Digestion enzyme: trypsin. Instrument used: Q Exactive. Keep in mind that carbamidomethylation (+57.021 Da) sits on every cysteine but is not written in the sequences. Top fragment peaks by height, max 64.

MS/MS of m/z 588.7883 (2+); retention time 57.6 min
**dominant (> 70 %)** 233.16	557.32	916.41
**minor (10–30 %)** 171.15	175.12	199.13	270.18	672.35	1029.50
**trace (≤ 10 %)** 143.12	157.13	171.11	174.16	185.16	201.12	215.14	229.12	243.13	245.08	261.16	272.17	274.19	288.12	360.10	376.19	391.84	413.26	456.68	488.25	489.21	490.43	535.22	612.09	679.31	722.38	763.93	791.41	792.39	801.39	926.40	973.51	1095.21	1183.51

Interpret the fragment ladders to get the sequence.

The neutral mass calculated from the precursor m/z 588.7883 and charge 2+ is 1175.562 Da.

y ions, from the C-terminus, starting at water plus a proton (19.018):
y1 175.12: +156.10 = R
y2 274.19: +99.07 = V
y4 557.32: +283.13 = a gap that fits P + W (order open)
y5 672.35: +115.03 = D
y6 801.39: +129.04 = E
y7 916.41: +115.02 = possibly D
y8 1029.50: +113.09 = L/I
Mass difference, last y ion to MH+: 147.07 = F

b ions: N-terminus first, starting mass one proton (1.007):
b2 261.16: +260.15 = a gap that fits F + L/I (order open)
b3 376.19: +115.03 = possibly D

What the steps support is FL[115.03]ED[283.13]VR; they leave the rest open. L stands for leucine or isoleucine, which have the same mass.

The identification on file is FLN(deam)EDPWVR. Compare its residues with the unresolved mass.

N(deam) weighs 115.027, for the gap of 115.03.
PW weighs 283.132, for the gap of 283.13.
The whole peptide comes to 1175.561 Da, against 1175.562 measured.

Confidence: 99%
Matched peaks: y1 (175.12) | y2 (274.19) | y4 (557.32) | y5 (672.35) | y6 (801.39) | y7 (916.41) | y8 (1029.50) | b2 (261.16) | b3 (376.19) | a2 (233.16) | int. LN(deam)-CO (201.12) | int. LN(deam) (229.12) | int. N(deam)E (245.08) | int. N(deam)ED (360.10)